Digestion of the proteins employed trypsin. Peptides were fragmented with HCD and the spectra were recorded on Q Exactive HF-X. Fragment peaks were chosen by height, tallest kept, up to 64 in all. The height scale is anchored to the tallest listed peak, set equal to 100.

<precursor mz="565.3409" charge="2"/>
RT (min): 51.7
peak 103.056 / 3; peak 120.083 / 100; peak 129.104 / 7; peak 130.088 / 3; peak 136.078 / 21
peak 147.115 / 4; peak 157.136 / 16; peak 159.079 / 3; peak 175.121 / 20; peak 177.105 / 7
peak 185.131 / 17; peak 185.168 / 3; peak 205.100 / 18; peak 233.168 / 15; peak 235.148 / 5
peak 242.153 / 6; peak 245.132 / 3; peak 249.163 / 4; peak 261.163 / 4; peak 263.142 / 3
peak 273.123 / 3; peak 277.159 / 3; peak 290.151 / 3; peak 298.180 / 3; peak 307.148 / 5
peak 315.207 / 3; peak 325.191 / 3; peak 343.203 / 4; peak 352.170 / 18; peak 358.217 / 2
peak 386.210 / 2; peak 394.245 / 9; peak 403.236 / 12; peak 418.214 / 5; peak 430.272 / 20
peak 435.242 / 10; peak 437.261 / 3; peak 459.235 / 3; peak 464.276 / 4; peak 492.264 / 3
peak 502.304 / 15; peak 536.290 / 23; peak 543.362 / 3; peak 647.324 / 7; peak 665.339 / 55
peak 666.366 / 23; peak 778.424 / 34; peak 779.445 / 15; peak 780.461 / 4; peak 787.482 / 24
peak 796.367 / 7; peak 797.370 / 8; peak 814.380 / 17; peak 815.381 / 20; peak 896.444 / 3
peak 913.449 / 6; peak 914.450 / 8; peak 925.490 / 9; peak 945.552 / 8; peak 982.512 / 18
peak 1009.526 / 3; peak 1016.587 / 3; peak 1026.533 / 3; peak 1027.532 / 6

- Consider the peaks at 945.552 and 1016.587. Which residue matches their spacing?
  The match is alanine (A): gap 71.035, residue mass 71.037.

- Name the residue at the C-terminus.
  K, that is, lysine.

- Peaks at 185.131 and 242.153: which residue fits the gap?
  A gap of 57.022 fits glycine (G), residue mass 57.021.

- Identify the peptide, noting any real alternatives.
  {"LAGTPFLPSVK": 0.99}

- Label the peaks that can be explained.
  y1 at 147.115, y4 at 430.272, y5 at 543.362, y7 at 787.482, y7^2+ at 394.245, y9 at 945.552, y10 at 1016.587, b2 at 185.131, b3 at 242.153, b4 at 343.203, y1-H2O at 129.104, y1-NH3 at 130.088, y3-H2O at 315.207, y9-H2O^2+ at 464.276, b4-H2O at 325.191, a2 at 157.136, internal LPS at 298.180, internal PFL at 358.217, immonium F at 120.083
Probable second peptide in the scan: FGFIETPYR, charge 2, m/z 565.30; its peaks: y1 at 175.121, b2 at 205.100, b3 at 352.170, y3 at 435.242, y4 at 536.290, y5 at 665.339, y6 at 778.424, y7 at 925.490, y8 at 982.512